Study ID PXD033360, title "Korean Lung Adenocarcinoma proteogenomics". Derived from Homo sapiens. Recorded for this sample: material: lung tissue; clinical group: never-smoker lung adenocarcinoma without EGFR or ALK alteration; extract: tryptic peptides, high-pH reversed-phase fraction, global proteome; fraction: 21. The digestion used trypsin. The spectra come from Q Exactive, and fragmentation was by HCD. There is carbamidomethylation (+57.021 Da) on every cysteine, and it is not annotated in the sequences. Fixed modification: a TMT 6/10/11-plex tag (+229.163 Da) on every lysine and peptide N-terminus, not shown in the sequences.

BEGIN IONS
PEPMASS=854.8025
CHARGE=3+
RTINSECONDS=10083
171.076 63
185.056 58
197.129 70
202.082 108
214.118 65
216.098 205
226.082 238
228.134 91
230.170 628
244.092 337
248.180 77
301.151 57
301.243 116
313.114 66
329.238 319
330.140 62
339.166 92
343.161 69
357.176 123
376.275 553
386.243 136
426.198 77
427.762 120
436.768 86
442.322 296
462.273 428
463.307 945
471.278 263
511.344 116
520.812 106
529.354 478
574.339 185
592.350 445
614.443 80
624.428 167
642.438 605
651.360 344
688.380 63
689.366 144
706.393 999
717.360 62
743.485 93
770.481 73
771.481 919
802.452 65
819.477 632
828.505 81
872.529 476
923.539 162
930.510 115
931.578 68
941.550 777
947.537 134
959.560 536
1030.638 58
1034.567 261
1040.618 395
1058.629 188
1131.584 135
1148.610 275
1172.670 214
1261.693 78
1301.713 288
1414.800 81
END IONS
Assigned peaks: internal-NS (202.08), internal-VN (214.12), internal-SQ (216.10), internal-NE-H2O (226.08), internal-LN (228.13), cleaved tag (230.17), internal-NE (244.09), internal-SVN (301.15), a1 (301.24), b1 (329.24), internal-NSQ (330.14), internal-NEL-H2O (339.17), internal-VNE (343.16), internal-NEL (357.18), y1 (376.28), b2 (442.32), y2 (463.31), b3-H2O (511.34), b3 (529.35), y3-H2O (574.34), y3 (592.35), a4 (614.44), b4-H2O (624.43), b4 (642.44), y4-H2O (688.38), y4-NH3 (689.37), y4 (706.39), a5 (743.49), b5 (771.48), y5-NH3 (802.45), y5 (819.48), b6 (872.53), y6-NH3 (930.51), b7-H2O (941.55), y6 (947.54), b7 (959.56), a8 (1030.64), y7 (1034.57), b8-H2O (1040.62), b8 (1058.63), y8-NH3 (1131.58), y8 (1148.61), b9 (1172.67), y9 (1261.69), b10 (1301.71), b11 (1414.80)
Peptide candidates:
1) VLSLETSVNELNSQLNESK [near certain, 99%]
Modified residues: only the fixed ones | Formula: C104[13C]8H190N26[15N]2O39 | Precursor error: -3.8 ppm | Explained intensity: 85% | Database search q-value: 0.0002 | Source protein: Early endosome antigen 1 (EEA1, Q15075) | Protein's organism: Homo sapiens | Observed mass: 2561.386 Da | Stretches of unproven order: none